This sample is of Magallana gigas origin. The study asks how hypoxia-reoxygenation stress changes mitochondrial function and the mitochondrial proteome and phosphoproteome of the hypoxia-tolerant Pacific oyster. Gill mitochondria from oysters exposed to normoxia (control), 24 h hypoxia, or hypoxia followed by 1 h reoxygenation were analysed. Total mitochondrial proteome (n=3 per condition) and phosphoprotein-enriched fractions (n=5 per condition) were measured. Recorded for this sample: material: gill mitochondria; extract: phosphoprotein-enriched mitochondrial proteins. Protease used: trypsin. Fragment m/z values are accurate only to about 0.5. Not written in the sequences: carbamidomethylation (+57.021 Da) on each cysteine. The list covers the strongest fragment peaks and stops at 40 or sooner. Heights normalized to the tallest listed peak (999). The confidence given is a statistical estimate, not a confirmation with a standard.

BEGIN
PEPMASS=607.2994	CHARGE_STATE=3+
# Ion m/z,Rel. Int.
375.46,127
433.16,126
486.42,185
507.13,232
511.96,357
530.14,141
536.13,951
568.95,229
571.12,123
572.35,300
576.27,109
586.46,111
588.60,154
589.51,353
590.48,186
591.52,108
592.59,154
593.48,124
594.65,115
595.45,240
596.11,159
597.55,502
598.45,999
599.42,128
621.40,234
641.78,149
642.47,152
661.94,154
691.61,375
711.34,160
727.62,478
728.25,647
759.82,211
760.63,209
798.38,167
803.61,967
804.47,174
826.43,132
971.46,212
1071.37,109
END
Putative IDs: {"DVSHVMEASDKPITYK": 0.99}
Modifications: none
Precursor error: -3.2 ppm
Explained intensity: 36%
Bond coverage: 8 of 15
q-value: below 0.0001
From protein: Amine oxidase (CGI_10008162, K1QY16)
Protein positions: 402-417
Species: Magallana gigas
Fragment assignments:
* 375.46 = y6^2+
* 433.16 = b12^3+ or y7^2+
* 511.96 = y9^2+
* 536.13 = b10^2+ or y14^3+
* 576.27 = y10^2+
* 621.40 = y5
* 641.78 = y11^2+
* 691.61 = y12^2+
* 759.82 = y13^2+
* 798.38 = b7
* 803.61 = y14^2+
* 1071.37 = b10